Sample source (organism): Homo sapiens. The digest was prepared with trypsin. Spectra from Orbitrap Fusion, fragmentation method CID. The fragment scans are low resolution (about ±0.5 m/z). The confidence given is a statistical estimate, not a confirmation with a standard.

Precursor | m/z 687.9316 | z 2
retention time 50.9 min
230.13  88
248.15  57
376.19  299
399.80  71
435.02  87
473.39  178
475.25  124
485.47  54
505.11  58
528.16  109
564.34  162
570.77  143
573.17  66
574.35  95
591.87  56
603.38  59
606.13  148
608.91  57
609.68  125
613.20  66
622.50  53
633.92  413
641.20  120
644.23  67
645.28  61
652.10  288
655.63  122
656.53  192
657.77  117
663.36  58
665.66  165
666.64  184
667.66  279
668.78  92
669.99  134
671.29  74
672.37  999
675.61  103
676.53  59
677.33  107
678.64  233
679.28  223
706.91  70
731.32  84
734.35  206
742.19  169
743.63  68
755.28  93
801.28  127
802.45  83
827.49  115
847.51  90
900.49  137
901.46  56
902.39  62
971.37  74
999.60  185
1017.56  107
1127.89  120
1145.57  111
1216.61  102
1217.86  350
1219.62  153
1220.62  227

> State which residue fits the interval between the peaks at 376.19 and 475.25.
Gap: 99.06 | Match: valine (V) | Residue mass: 99.07

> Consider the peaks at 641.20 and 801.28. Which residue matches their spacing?
Between the peaks lies a gap of 160.08, matching cysteine (C) with carbamidomethylation, for which the residue mass is 160.03.

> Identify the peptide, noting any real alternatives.
* [TMT6plex]-GAK[Acetyl]LC[Carbamidomethyl]VVK[TMT6plex]	confident, 99%

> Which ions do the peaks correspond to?
376.19 y1, 475.25 y2, 528.16 b3, 574.35 y3, 641.20 b4, 734.35 y4, 801.28 b5, 802.45 b5 M+1, 847.51 y5, 900.49 b6, 901.46 b6 M+1, 999.60 b7, 1017.56 y6

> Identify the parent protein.
WD repeat-containing protein 70 (WDR70, Q9NW82), residues 507 to 514.

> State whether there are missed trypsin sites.
It has none.

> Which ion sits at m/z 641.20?
mz=641.20; ion=b4; description=the first 4 residues (GAKL), charge 1+